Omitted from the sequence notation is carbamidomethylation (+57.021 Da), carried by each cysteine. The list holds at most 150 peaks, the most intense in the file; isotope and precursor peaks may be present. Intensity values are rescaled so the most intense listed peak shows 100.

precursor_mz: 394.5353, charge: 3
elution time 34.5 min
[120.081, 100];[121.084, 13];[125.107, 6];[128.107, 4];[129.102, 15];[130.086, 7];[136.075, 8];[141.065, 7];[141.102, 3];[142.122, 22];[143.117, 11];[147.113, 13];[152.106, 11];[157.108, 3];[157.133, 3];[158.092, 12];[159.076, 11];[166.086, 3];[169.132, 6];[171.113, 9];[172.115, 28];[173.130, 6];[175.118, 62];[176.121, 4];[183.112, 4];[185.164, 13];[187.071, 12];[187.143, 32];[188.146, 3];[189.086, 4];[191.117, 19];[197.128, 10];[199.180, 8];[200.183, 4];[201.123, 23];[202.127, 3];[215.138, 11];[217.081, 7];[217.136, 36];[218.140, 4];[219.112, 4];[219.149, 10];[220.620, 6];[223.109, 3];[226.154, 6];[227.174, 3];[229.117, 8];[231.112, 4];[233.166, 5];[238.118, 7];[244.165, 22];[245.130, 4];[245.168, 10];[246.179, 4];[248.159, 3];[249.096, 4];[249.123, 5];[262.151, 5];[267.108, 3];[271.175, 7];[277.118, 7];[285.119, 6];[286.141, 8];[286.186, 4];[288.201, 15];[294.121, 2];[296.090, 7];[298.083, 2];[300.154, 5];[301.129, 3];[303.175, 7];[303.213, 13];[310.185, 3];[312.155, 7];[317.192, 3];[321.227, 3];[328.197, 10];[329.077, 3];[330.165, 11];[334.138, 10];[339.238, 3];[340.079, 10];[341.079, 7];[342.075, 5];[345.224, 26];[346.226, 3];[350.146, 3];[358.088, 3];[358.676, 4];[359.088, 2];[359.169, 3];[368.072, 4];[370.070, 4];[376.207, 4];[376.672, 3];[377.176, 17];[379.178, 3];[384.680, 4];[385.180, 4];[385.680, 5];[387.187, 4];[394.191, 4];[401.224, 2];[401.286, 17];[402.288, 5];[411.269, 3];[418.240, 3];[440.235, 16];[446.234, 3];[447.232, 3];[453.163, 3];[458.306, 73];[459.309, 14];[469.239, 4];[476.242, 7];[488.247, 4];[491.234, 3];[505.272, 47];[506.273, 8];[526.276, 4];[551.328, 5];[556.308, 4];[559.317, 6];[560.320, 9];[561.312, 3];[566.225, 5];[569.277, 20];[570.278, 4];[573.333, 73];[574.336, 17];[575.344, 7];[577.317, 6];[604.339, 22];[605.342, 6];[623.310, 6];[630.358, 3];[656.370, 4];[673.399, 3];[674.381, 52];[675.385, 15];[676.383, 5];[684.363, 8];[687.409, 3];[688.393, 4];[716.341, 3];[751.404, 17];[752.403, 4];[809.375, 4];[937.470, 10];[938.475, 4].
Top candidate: MIGEFVSDRK [near certain, 99%]
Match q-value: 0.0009; Measured neutral mass: 1180.584 Da; Order not shown by the fragments: M1-I2, G3-E4
Identified fragments: 120.081 imm F, 121.084 imm F iso1, 129.102 y1-H2O, 130.086 y1-NH3, 147.113 y1, 217.136 a2, 218.140 a2 iso1, 245.130 b2, 286.186 y2-NH3, 300.154 internal-IGE, 303.213 y2, 334.138 internal-GEF, 376.207 y6++, 418.240 y3, 469.239 y8++, 488.247 y4-NH3, 505.272 y4, 506.273 y4 iso1, 604.339 y5, 605.342 y5 iso1, 751.404 y6, 752.403 y6 iso1, 937.470 y8, 938.475 y8 iso1

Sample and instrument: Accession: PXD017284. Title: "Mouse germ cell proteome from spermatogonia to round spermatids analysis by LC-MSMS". Sample from Mus musculus. Recorded for this sample: material: male germ cells; fraction: fraction 3. Enzyme used for proteolysis: trypsin. Spectra from Q Exactive HF, fragmentation method HCD.